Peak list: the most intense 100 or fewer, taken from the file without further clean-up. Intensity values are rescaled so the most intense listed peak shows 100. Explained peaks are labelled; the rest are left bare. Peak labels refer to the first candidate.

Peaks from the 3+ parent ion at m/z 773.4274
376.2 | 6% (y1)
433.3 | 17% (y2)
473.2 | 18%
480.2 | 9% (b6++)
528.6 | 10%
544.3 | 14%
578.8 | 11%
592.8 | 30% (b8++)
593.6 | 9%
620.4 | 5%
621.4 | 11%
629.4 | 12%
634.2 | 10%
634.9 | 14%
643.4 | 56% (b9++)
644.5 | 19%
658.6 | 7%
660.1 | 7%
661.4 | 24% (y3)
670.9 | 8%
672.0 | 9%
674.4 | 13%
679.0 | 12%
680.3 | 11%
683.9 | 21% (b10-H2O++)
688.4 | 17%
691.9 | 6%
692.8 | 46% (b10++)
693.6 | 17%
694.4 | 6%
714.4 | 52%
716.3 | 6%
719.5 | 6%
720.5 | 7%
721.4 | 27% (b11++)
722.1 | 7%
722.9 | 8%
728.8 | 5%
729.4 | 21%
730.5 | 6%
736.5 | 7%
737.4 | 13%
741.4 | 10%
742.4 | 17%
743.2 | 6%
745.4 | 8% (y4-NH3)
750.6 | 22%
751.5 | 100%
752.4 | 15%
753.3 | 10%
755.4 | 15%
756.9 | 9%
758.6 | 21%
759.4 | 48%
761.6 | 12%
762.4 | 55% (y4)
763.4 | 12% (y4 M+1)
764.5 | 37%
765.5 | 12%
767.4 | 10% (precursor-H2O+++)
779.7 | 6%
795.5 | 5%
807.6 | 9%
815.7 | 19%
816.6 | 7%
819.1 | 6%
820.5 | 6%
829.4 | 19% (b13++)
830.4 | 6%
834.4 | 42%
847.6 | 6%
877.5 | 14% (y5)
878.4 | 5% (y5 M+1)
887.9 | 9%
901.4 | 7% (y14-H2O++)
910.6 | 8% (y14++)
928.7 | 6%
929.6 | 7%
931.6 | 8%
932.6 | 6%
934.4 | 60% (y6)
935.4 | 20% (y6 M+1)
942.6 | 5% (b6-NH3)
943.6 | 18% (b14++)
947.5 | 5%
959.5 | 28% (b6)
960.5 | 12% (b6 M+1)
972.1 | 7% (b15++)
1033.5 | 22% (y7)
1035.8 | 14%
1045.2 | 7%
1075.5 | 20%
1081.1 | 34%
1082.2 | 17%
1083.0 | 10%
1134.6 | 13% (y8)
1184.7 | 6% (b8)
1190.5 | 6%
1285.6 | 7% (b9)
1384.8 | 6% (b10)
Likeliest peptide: (tmt)-LRPLSYPQTVGDTC(nem)GK(tmt)
Reliability: secure, 99%
Chemical formula: C97[13C]8H170N24[15N]2O30S
Calculated monoisotopic mass: 2317.2506 Da
Precursor mass error: +4.2 ppm
Matched intensity: 37%
Cleavages seen: 10 of 15
Species: Mus musculus
Order taken from the database: L1-R2, P3-Y6, P7-Q8

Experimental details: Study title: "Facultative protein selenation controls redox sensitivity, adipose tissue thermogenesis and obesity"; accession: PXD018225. Origin (species): Mus musculus. The protein sample was treated with trypsin for digestion. MS instrument: LTQ Orbitrap Velos | fragmentation: CID. The fragment scans are low resolution (about ±0.5 m/z).